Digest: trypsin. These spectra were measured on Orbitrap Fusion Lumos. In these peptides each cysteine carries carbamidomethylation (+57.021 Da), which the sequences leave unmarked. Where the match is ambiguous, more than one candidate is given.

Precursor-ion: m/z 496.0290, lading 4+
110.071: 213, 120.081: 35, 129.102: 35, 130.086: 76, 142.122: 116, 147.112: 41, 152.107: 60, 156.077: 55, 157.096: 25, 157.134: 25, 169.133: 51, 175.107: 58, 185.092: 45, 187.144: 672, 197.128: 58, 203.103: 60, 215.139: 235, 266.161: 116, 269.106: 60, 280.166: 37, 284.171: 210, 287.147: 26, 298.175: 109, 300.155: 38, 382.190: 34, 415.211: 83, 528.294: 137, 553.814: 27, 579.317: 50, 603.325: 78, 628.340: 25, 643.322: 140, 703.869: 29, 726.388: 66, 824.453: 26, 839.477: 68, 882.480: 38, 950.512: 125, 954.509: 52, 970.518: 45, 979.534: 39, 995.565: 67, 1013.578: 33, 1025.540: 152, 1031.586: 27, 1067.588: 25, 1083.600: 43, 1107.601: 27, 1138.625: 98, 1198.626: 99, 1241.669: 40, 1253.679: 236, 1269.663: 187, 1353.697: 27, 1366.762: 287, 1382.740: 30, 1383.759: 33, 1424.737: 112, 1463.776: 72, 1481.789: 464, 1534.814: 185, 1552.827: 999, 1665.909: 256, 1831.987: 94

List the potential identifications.
  LTTLADLFRPPIDLMHK 99%

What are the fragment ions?
H immonium (110.071), F immonium (120.081), y1-H2O (129.102), y1-NH3 (130.086), y1 (147.112), internal TT-CO (175.107), internal TT-H2O (185.092), a2 (187.144), b2-H2O (197.128), internal TT (203.103), b2 (215.139), y2-H2O (266.161), internal MH (269.106), y2 (284.171), b3-H2O (298.175), internal LAD (300.155), internal LMH (382.190), y3 (415.211), y4 (528.294), y9(2+) (553.814), y5 (643.322), y14-H2O(2+) (824.453), y8 (950.512), b9-H2O (1013.578), b9 (1031.586), y10 (1253.679), y11 (1366.762), y12-H2O (1463.776), y12 (1481.789), y13-H2O (1534.814), y13 (1552.827), y14 (1665.909)